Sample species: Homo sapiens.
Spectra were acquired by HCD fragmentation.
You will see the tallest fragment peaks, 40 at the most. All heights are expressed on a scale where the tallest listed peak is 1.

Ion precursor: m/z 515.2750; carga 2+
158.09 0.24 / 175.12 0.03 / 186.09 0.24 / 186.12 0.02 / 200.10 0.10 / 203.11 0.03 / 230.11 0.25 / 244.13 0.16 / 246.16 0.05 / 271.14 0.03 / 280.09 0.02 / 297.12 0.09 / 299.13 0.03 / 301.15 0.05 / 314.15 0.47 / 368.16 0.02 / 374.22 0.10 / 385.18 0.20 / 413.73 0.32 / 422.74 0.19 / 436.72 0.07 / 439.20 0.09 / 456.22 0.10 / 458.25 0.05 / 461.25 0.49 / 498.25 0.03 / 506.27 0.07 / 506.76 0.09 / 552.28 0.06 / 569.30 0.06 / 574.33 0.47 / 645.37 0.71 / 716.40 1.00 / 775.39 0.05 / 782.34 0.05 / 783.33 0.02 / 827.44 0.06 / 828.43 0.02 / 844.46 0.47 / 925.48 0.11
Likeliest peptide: NAQAALSQAR
How sure: very high
Modifications: none
Molecular formula: C41H72N16O15
Monoisotopic mass: 1028.5363 Da
Intensity explained: 86%
Bond coverage: 9 of 9
Source protein: Protein ZNRD2 (ZNRD2, O60232)
Location: 88-97
Protein's organism: Homo sapiens
Observed mass: 1028.535 Da
Marked peaks:
158.09 0.24 a(2) / 175.12 0.03 y(1) / 186.09 0.24 b(2) / 186.12 0.02 none / 200.10 0.10 AQ internal / 203.11 0.03 none / 230.11 0.25 none / 244.13 0.16 none / 246.16 0.05 y(2) / 271.14 0.03 AQA internal / 280.09 0.02 none / 297.12 0.09 b(3)-NH3 / 299.13 0.03 none / 301.15 0.05 none / 314.15 0.47 b(3) / 368.16 0.02 b(4)-NH3 / 374.22 0.10 y(3) / 385.18 0.20 b(4) / 413.73 0.32 y(8)-H2O 2+ / 422.74 0.19 y(8) 2+ / 436.72 0.07 none / 439.20 0.09 b(5)-NH3 / 456.22 0.10 b(5) / 458.25 0.05 y(9) 2+ / 461.25 0.49 y(4) / 498.25 0.03 none / 506.27 0.07 parent-H2O 2+ / 506.76 0.09 parent-NH3 2+ / 552.28 0.06 b(6)-NH3 / 569.30 0.06 b(6) / 574.33 0.47 y(5) / 645.37 0.71 y(6) / 716.40 1.00 y(7) / 775.39 0.05 none / 782.34 0.05 none / 783.33 0.02 none / 827.44 0.06 y(8)-NH3 / 828.43 0.02 none / 844.46 0.47 y(8) / 925.48 0.11 none